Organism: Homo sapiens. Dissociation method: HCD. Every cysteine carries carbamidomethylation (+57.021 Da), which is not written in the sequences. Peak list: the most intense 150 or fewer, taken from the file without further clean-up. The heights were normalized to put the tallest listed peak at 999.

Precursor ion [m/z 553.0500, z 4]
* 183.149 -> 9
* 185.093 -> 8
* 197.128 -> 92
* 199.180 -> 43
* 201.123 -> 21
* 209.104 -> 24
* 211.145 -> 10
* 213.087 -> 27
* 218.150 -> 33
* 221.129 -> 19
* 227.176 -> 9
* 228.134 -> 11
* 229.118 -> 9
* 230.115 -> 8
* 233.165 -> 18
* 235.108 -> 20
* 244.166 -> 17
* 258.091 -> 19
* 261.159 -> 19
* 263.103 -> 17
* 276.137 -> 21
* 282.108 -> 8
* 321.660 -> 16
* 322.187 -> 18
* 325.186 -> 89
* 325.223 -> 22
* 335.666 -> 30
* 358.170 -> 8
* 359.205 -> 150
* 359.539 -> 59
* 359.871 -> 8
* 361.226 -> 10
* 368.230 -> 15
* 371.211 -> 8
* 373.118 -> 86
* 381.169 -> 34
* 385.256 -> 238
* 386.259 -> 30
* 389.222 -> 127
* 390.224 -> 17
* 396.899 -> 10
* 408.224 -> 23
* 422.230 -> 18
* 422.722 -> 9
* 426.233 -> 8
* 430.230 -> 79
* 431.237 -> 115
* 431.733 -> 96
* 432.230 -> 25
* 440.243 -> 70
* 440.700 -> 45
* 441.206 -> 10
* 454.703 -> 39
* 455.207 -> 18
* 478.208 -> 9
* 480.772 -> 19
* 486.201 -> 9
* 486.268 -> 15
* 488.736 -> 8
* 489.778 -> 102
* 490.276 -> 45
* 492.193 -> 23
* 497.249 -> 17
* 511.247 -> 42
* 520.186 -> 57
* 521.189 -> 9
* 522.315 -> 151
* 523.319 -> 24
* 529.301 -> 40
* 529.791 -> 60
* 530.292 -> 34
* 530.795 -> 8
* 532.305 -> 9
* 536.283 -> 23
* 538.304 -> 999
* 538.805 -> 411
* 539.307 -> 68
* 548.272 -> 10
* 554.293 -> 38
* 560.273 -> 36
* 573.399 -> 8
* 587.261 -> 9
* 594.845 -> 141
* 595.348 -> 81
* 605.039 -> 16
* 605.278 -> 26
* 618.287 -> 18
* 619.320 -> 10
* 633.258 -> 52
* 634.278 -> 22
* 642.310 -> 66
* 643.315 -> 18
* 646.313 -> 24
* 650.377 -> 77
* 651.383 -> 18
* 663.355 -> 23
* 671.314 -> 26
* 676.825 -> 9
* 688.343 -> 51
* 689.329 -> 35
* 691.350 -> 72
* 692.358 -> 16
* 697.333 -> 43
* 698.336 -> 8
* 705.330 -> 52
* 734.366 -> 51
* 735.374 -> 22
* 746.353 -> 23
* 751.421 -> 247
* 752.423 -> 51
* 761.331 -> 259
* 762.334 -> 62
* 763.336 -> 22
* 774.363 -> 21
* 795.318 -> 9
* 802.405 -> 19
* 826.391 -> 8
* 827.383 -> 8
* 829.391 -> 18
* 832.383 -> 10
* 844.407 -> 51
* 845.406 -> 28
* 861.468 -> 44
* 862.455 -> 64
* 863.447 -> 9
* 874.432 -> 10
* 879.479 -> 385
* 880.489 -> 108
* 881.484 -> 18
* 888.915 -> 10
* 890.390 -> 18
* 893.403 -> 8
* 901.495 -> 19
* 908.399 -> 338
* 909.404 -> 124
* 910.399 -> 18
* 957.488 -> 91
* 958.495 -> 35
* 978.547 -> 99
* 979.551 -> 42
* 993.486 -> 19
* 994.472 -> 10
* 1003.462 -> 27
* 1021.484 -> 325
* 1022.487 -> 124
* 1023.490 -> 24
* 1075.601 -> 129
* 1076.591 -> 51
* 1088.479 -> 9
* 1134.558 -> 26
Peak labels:
- 385.256: y3+ +PIR
- 522.315: y4+ +H
- 650.377: y5+ +Q
- 751.421: y6+ +T
- 879.479: y7+ +Q
- 440.243: y7++
- 978.547: y8+ +V
- 489.778: y8++
- 1075.601: y9+ +P
- 538.304: y9++
- 359.205: y9+++
- 594.845: y10++ +I
- 396.899: y10+++
- 862.455: y14++
- 276.137: b2+ +KM(ox)
- 389.222: b3+ +I
- 761.331: b6+ +PCD
- 381.169: b6++
- 908.399: b7+ +F
- 454.703: b7++
- 1021.484: b8+ +L
- 511.247: b8++
- 1134.558: b9+ +I
- 368.230: y3-NH3+
- 861.468: y7-H2O+
- 431.237: y7-H2O++
- 431.733: y7-NH3++
- 480.772: y8-H2O++
- 529.301: y9-H2O++
- 529.791: y9-NH3++
- 325.223: b3-CH4SO+
- 371.211: b3-H2O+
- 697.333: b6-CH4SO+
- 844.407: b7-CH4SO+
- 890.390: b7-H2O+
- 957.488: b8-CH4SO+
- 361.226: a3+
- 993.486: a8+
- 183.149: internal IP-CO
- 197.128: internal PV
- 199.180: internal LI-CO
- 211.145: internal IP
- 227.176: internal LI
- 228.134: internal VQ
- 230.115: internal QT
- 233.165: internal FL-CO
- 235.108: internal DF-CO
- 258.091: internal PC
- 261.159: internal FL
- 263.103: internal DF
- 325.186: internal PVQ
- 358.170: internal QTQ
- 373.118: internal PCD
- 426.233: internal PVQT
- 486.201: internal IPCD
- 520.186: internal PCDF
- 554.293: internal PVQTQ
- 691.350: internal PVQTQH
- 746.353: internal PCDFLI
- 359.539: y9+++ isotope
- 359.871: y9+++ 2nd isotope
- 386.259: y3+ isotope
- 390.224: b3+ isotope
- 432.230: y7-NH3++ isotope
- 455.207: b7++ isotope
- 490.276: y8++ isotope
- 521.189: internal PCDF isotope
- 523.319: y4+ isotope
- 530.292: y9-NH3++ isotope
- 530.795: y9-NH3++ 2nd isotope
- 538.805: y9++ isotope
- 539.307: y9++ 2nd isotope
- 595.348: y10++ isotope
- 651.383: y5+ isotope
- 692.358: internal PVQTQH isotope
- 698.336: b6-CH4SO+ isotope
- 752.423: y6+ isotope
- 762.334: b6+ isotope
- 763.336: b6+ 2nd isotope
- 845.406: b7-CH4SO+ isotope
- 880.489: y7+ isotope
- 881.484: y7+ 2nd isotope
- 909.404: b7+ isotope
- 958.495: b8-CH4SO+ isotope
- 979.551: y8+ isotope
- 1022.487: b8+ isotope
- 1023.490: b8+ 2nd isotope
Shortlist:
1) KM(ox)IPCDFLIPVQTQHPIR - almost certain
Mods: oxidation on M2; Formula: C99H161N27O26S2; Monoisotopic mass: 2208.1548 Da; Explained intensity: 83%; Backbone bonds with an ion: 13 of 17; Protein match: Glucose-6-phosphate isomerase (GPI, P06744); Location: 400-417; Organism: Homo sapiens; Precursor neutral mass: 2208.171 Da